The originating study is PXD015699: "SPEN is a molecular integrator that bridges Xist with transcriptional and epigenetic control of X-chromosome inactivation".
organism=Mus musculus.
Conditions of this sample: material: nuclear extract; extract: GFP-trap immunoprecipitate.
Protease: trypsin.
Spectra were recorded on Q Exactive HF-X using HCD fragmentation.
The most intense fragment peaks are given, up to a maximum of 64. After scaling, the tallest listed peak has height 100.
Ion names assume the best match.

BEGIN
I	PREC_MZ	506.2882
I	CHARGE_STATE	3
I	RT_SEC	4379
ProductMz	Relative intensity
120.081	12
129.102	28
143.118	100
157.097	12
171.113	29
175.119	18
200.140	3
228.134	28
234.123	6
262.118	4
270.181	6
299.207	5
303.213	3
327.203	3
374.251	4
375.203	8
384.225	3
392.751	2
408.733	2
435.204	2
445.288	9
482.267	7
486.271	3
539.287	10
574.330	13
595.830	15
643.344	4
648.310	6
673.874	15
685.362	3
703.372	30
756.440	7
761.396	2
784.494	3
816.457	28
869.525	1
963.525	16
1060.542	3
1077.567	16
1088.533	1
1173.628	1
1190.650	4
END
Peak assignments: 175.119 y1, 303.213 y2, 374.251 y3, 445.288 y4, 574.330 y5, 703.372 y6, 816.457 y7, 408.733 y7^2, 963.525 y8, 482.267 y8^2, 1077.567 y9, 539.287 y9^2, 1190.650 y10, 595.830 y10^2, 673.874 y12^2, 171.113 b2, 228.134 b3, 327.203 b4, 685.362 y6-H2O, 1060.542 y9-NH3, 1173.628 y10-NH3, 143.118 a2, 200.140 a3, 299.207 a4, 129.102 internal VG-CO, 157.097 internal VG, 234.123 internal NF-CO, 262.118 internal NF, 270.181 internal GVL, 375.203 internal LNF, 384.225 internal GVLN, 120.081 F immonium
Interpretation: AVGVLNFLEEAAKR (0.99)
Modified residues: none
Matched intensity: 93%
Cleavages seen: 12 of 13
Organism: Mus musculus
Measured neutral mass: 1515.843 Da
Order taken from the database: A1-V2